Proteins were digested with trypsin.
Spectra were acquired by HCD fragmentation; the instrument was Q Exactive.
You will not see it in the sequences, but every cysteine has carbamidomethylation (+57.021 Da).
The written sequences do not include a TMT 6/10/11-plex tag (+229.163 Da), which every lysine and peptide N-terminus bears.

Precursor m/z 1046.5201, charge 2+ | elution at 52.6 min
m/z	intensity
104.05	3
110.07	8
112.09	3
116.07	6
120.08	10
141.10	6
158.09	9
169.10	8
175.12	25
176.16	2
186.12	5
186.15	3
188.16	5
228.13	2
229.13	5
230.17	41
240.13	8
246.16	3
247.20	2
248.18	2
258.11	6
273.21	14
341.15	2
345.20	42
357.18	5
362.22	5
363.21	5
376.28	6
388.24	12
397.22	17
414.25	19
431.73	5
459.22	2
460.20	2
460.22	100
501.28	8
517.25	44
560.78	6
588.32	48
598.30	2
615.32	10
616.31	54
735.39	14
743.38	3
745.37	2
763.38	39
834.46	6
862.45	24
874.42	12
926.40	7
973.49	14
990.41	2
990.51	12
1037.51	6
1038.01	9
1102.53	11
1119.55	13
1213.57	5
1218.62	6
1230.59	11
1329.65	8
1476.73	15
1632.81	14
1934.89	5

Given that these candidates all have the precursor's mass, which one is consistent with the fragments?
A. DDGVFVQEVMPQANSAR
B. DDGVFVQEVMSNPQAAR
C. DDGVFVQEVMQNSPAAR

C = DDGVFVQEVMQNSPAAR.

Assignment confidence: confident, 99%
Peak labels: M immonium 104.05; R-NH3 immonium 112.09; F immonium 120.08; int(PA-CO) 141.10; y1-NH3 158.09; int(PA) 169.10; y1 175.12; int(VQ) 228.13; y2-NH3 229.13; tag ion 230.17; int(PAA) 240.13; y2 246.16; int(QE) 258.11; b1 345.20; int(VQE) 357.18; y4-NH3 397.22; y4 414.25; b2 460.22; y5 501.28; b3 517.25; a4 588.32; b4-H2O 598.30; y6 615.32; b4 616.31; a5 735.39; y7 743.38; b5-H2O 745.37; b5 763.38; a6 834.46; b6 862.45; y8 874.42; y9 973.49; b7 990.51; precursor-H2O(2+) 1037.51; precursor-NH3(2+) 1038.01; y10 1102.53; b8 1119.55; y11-NH3 1213.57; b9 1218.62; y11 1230.59; y12 1329.65; y13 1476.73; y15 1632.81